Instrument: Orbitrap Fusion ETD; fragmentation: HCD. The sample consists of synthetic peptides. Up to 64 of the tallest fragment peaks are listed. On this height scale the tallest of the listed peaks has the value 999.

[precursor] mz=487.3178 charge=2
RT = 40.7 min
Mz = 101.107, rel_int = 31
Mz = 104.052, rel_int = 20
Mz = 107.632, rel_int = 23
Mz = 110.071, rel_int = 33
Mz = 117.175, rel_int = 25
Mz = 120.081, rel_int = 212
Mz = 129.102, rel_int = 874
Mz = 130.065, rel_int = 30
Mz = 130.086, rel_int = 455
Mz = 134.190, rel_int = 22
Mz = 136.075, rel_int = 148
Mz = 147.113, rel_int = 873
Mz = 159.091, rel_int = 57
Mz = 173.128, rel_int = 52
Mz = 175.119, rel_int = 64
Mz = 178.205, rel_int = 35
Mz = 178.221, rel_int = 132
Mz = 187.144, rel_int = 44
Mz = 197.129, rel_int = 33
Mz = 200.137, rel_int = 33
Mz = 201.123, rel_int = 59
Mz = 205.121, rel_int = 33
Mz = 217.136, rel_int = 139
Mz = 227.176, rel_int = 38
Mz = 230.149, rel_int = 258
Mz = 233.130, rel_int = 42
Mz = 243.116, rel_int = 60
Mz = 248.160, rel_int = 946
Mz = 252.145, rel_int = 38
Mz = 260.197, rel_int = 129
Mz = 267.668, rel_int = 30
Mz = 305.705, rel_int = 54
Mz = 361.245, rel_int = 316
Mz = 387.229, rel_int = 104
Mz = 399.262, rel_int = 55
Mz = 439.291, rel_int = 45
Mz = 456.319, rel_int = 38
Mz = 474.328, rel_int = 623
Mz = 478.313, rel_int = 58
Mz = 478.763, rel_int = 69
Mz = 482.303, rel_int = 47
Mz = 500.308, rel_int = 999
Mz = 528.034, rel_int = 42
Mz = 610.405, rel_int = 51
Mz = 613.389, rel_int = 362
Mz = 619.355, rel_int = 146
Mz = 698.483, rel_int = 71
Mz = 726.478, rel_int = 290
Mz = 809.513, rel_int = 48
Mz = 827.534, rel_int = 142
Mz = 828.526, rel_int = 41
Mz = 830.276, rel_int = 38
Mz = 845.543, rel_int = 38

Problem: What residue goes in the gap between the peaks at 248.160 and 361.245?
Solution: That is a gap of 113.085, so it matches leucine or isoleucine (L/I) (residue mass 113.084).

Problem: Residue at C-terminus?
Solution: Residue: lysine (K).

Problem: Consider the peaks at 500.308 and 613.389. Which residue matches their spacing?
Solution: For a gap of 113.081, the match is leucine or isoleucine (L/I), with residue mass 113.084.

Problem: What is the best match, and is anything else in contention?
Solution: VRMLLLTK (85%)

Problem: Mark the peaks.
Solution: y1 (147.113), y2 (248.160), y3 (361.245), y4 (474.328), b4 (500.308), b5 (613.389), b6 (726.478), y1-18 (129.102), y1-17 (130.086), y2-18 (230.149), y4-18 (456.319), b7-18 (809.513), p-18(2+) (478.313), LL internal (227.176), Imm-K (101.107), Imm-M (104.052)